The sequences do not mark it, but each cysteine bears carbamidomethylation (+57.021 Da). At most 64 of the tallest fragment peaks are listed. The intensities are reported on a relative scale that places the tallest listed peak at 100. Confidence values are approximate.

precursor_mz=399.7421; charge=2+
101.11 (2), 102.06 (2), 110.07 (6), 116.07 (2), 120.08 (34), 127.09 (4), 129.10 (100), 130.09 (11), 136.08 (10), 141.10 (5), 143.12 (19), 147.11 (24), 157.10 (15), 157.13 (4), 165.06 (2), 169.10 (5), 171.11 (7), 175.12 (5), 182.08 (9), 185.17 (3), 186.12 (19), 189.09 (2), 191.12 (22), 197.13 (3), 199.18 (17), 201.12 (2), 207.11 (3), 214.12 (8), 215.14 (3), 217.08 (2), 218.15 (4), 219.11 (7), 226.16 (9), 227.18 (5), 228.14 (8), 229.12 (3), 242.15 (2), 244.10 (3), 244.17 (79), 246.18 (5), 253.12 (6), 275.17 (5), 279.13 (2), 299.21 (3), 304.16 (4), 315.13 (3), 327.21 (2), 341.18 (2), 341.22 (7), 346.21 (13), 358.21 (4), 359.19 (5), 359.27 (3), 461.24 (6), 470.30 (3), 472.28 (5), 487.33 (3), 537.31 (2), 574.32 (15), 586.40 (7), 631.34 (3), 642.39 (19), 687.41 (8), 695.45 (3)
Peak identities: 147.11 = y_1 +K, 244.17 = y_2 +P, 359.19 = y_3 +D, 472.28 = y_4 +I, 642.39 = y_6 +GI, 157.10 = b_2 +GV, 214.12 = b_3 +G, 327.21 = b_4 +I, 130.09 = y_1-NH3, 226.16 = y_2-H2O, 341.18 = y_3-H2O, 537.31 = b_6-H2O, 129.10 = a_2, 186.12 = a_3, 299.21 = a_4, 143.12 = GI-CO internal, 171.11 = GI internal, 199.18 = II-CO internal, 201.12 = ID-CO internal, 227.18 = II internal, 229.12 = ID internal, 101.11 = Imm-K
First choice: GVGIIDPK
Match confidence: 99%
Modified residues: none | Chemical formula: C36H63N9O11 | Error: +6.2 ppm | Backbone bonds with an ion: 6 of 7 | Organism: Candida albicans | Stretches of unproven order: G1-V2

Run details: Origin (species): Candida albicans. The sample: material: isolated mitochondria; extract: FASP trypsin digest. The peptides result from digestion with trypsin. Instrument: LTQ Orbitrap Elite (fragmentation by HCD).